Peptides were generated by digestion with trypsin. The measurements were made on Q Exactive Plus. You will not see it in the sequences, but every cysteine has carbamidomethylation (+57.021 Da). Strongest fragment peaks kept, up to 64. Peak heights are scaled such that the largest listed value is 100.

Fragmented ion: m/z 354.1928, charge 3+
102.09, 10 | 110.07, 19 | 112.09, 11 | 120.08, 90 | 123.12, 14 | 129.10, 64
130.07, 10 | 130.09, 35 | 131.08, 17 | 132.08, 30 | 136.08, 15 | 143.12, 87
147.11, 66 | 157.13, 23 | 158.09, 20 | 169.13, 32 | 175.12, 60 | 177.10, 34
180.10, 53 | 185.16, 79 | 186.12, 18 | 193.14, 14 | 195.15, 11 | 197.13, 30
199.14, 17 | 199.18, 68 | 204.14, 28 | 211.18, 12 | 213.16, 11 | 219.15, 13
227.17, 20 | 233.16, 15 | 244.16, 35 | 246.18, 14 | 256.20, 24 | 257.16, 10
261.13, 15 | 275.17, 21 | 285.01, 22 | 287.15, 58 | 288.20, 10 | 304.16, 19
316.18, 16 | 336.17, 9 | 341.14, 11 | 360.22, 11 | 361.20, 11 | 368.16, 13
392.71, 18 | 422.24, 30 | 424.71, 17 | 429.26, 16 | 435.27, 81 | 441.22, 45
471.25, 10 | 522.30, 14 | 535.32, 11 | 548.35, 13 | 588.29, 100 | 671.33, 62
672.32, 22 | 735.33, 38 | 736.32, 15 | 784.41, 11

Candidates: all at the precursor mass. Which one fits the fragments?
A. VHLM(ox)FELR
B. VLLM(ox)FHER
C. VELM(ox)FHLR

Answer: B

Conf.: confident, 99%
Peak identities:
  175.12 y1
  304.16 y2
  441.22 y3
  588.29 y4
  735.33 y5
  368.16 y5^2
  424.71 y6^2
  213.16 b2
  158.09 y1-NH3
  671.33 y5-CH4SO
  336.17 y5-CH4SO^2
  784.41 y6-CH4SO
  392.71 y6-CH4SO^2
  195.15 b2-H2O
  185.16 a2
  110.07 imm. H
  112.09 imm. R-NH3
  120.08 imm. F